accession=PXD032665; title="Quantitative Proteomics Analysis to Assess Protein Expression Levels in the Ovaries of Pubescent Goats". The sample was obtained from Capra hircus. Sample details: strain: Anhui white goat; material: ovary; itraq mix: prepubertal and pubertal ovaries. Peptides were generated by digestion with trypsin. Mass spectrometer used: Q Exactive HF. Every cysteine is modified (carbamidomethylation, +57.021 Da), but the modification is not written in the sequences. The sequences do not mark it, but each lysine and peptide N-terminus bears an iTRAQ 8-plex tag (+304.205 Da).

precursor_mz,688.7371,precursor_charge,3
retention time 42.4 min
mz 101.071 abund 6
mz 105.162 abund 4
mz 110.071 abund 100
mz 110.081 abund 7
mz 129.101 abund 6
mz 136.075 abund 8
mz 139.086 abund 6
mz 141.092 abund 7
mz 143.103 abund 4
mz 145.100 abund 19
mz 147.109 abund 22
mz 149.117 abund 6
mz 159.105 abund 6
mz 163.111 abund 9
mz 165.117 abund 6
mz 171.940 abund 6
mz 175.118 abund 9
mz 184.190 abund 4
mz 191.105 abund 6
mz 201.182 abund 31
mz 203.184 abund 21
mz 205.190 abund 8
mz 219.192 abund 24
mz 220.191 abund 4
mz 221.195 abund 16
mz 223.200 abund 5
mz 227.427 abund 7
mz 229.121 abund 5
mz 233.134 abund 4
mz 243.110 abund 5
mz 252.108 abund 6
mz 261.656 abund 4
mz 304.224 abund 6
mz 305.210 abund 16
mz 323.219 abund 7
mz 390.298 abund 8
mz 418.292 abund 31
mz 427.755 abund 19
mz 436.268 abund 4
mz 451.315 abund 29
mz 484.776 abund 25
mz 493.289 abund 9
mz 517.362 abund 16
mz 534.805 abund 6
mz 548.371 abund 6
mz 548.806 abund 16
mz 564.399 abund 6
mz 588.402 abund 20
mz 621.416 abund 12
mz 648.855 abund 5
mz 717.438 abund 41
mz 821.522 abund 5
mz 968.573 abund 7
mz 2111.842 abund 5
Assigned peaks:
101.071  immonium Q
110.071  immonium H
243.110  int(NQ)
252.108  int(HN)
305.210  intact tag
390.298  a1+
418.292  b1+
427.755  b5++
451.315  y1+
484.776  b6++
517.362  b2+
548.806  b7++
564.399  y2+
588.402  b3+
621.416  y3+
717.438  b4+
821.522  y5+
Suggested sequence: IVAEHNQFSLGIK
Match confidence: confident, 99%
Other contenders: -
PTMs: only the fixed ones | Monoisotopic mass: 2063.1989 Da | Matched intensity: 53% | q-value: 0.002 | Protein: Nesprin-1 (SYNE1, A0A452EW00) | Protein positions: 3269-3281 | Stretches of unproven order: S9-L10